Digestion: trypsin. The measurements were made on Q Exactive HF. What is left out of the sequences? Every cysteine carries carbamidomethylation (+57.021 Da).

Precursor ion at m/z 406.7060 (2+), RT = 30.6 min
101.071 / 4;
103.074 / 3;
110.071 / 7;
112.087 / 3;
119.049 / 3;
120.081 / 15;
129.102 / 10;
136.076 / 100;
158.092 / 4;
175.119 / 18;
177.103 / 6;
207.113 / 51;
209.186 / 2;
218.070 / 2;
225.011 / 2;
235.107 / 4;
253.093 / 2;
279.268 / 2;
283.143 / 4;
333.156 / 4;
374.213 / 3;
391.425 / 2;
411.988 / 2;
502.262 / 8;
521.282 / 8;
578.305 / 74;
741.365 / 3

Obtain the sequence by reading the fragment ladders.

The precursor m/z of 406.7060 at charge 2+ translates to a neutral mass of 811.397 Da.

y-ion series, C-terminus onward, starting at 19.018 (water plus a proton):
y1 175.119: +156.101 = R
y3 374.213: +199.094 = a gap, perhaps A + Q
y4 521.282: +147.069 = F
y5 578.305: +57.023 = G
y6 741.365: +163.060 = Y
Delta mass, final y ion to intact peptide (MH+): 71.04 = A

So far the sequence reads AYGF{199.094}R, with masses in place of the unread parts.

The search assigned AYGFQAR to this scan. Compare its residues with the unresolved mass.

QA accounts for the 199.094 gap (calc. 199.096).
Calculated mass 811.398 Da; observed 811.397 Da.

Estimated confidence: secure
Identified fragments: 136.076 is imm(Y); 578.305 is y5; 207.113 is a2; 175.119 is y1; 120.081 is imm(F); 521.282 is y4; 101.071 is imm(Q); 333.156 is internal GFQ; 235.107 is b2; 158.092 is y1-NH3; 741.365 is y6; 374.213 is y3; 112.087 is imm(R-NH3)